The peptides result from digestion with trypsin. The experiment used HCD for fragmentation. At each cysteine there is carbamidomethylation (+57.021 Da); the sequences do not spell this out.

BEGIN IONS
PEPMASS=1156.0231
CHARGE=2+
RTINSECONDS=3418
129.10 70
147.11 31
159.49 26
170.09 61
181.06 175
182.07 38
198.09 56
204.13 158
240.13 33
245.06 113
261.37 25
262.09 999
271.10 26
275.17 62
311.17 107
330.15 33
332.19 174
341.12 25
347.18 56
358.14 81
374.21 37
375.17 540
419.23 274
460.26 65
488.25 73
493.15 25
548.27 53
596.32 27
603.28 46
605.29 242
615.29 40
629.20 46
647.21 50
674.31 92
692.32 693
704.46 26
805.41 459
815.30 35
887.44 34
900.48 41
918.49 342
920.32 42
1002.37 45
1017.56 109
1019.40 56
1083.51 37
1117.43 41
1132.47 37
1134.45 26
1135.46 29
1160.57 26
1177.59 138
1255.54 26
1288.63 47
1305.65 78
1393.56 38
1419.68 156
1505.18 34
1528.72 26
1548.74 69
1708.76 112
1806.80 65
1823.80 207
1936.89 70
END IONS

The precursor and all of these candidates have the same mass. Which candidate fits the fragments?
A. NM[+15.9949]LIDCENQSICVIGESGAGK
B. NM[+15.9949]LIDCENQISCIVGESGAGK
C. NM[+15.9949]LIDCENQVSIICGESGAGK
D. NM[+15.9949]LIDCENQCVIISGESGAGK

Option D: NM[+15.9949]LIDCENQCVIISGESGAGK.

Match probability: 99%
Peak annotations: y1-H2O 129.10, y1 147.11, b2-CH4SO 198.09, y2 204.13, b2-NH3 245.06, b2 262.09, y3 275.17, b3-CH4SO 311.17, y4 332.19, a3 347.18, b3-NH3 358.14, internal-M[+15.9949]LI 374.21, b3 375.17, y5 419.23, a4 460.26, b4 488.25, y6 548.27, b5 603.28, y7 605.29, y8-H2O 674.31, y8 692.32, y9 805.41, y10-H2O 900.48, y10 918.49, y11 1017.56, b9-NH3 1117.43, b9 1134.45, b9 13C 1135.46, y12-NH3 1160.57, y12 1177.59, y13 1305.65, b11 1393.56, y14 1419.68, y15 1548.74, y16 1708.76, y17 1823.80, y18 1936.89